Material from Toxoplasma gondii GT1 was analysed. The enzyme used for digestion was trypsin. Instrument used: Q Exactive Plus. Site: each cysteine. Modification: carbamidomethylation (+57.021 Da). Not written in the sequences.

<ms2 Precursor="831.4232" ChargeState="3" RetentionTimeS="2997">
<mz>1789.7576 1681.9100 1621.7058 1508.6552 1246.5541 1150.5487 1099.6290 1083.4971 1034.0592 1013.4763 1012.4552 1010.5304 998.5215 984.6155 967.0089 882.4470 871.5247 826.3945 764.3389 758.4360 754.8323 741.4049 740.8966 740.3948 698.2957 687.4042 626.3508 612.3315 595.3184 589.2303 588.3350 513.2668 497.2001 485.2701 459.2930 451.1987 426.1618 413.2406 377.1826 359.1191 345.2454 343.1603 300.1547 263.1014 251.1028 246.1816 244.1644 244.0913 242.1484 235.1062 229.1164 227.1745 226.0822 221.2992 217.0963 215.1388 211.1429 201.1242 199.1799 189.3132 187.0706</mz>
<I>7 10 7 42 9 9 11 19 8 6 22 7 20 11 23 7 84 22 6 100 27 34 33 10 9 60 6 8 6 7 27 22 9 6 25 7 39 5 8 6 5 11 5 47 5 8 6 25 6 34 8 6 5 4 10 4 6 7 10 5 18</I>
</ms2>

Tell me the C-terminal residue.
Lysine [K].

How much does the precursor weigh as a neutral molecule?
Result 2491.248 Da; calc: (m/z − 1.00728) × 3.

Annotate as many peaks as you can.
y2 +VK (246.1816), y3 +V (345.2454), y4 +N (459.2930), y5 +E (588.3350), y6 +V (687.4042), y7 +A (758.4360), y8 +I (871.5247), y9 +I (984.6155), y10 +D (1099.6290), y15 (1681.9100), y18++ +GEK (998.5215), y19++ +A (1034.0592), b2 +FD (263.1014), b3 +Y (426.1618), b4 +A (497.2001), b10 (1150.5487), b13 +NED (1508.6552), b13++ (754.8323), b14 +I (1621.7058), y7-NH3 (741.4049), b11-H2O (1246.5541), a2 (235.1062), int(GE) (187.0706), int(II-CO) (199.1799), int(DI-CO) (201.1242), int(PL) (211.1429), int(EN-H2O) (226.0822), int(II) (227.1745), int(DI) (229.1164), int(EN) (244.0913), int(AVE) (300.1547), int(VEN) (343.1603), int(NED) (359.1191), int(DIIA) (413.2406), int(PLENED) (698.2957)

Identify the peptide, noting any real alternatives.
FDYAGEKPLENEDIIAVENVVK [99%]

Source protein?
Alanine--tRNA ligase (TGGT1_219540, S7WHV1), residues 952 to 973.